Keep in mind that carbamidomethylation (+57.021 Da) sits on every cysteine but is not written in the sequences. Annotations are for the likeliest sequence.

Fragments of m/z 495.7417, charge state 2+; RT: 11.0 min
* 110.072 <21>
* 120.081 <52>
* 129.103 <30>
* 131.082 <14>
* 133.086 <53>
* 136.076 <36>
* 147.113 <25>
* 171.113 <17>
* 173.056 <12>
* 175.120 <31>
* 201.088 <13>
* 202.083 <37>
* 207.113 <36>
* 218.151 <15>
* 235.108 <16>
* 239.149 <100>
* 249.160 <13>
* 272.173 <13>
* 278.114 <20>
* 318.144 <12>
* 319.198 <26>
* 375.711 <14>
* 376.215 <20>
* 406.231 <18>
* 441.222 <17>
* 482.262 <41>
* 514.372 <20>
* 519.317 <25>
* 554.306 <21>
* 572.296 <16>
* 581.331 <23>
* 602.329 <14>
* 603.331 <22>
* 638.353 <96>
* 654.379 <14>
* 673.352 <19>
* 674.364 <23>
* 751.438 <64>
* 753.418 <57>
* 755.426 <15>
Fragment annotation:
ion	m/z
y1-H2O	129.103
y1	147.113
a2	131.082
Top candidate: SADVGLDADK (40%)

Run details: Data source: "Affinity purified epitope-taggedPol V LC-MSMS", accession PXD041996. Sampled organism(s): Arabidopsis thaliana. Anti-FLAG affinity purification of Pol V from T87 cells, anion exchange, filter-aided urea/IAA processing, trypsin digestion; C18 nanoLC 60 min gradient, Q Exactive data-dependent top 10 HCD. The protease used was trypsin. For these measurements the instrument was Q Exactive and fragmentation was done by HCD.